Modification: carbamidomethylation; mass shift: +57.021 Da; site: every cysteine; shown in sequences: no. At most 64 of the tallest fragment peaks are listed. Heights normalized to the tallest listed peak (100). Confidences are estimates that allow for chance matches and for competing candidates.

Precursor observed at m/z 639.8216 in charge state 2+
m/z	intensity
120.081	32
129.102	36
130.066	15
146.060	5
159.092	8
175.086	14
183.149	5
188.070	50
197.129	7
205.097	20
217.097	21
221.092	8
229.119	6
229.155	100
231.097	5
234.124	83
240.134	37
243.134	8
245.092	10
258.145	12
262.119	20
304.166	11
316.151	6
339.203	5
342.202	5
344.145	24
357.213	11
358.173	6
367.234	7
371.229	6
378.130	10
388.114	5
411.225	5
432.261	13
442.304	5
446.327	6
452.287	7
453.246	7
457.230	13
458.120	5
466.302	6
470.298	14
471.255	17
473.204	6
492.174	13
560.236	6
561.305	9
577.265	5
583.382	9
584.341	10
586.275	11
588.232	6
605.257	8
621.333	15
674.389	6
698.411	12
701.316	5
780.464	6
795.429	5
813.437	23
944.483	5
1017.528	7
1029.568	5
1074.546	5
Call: NFDDLLEKVW [99%]
Molecular formula: C60H87N13O18; Theoretical neutral mass: 1277.6292 Da; Bonds covered: 7 of 9; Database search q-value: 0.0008; Order not fixed by the main ion series: N1-F2
Peak annotations:
imm(F) 120.081
imm(W) 159.092
y1 205.097
a2 234.124
b2-NH3 245.092
b2 262.119
y2 304.166
EKV-H2O internal 339.203
DLL internal 342.202
DDL internal 344.145
EKV internal 357.213
LEK internal 371.229
FDD internal 378.130
y3 432.261
DDLL internal 457.230
LEKV internal 470.298
b4 492.174
y4 561.305
a5 577.265
b5-NH3 588.232
b5 605.257
y5 674.389
b6-NH3 701.316
y8 1017.528
b9 1074.546

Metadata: Organism(s): Caenorhabditis elegans. Protease for the digest: chymotrypsin.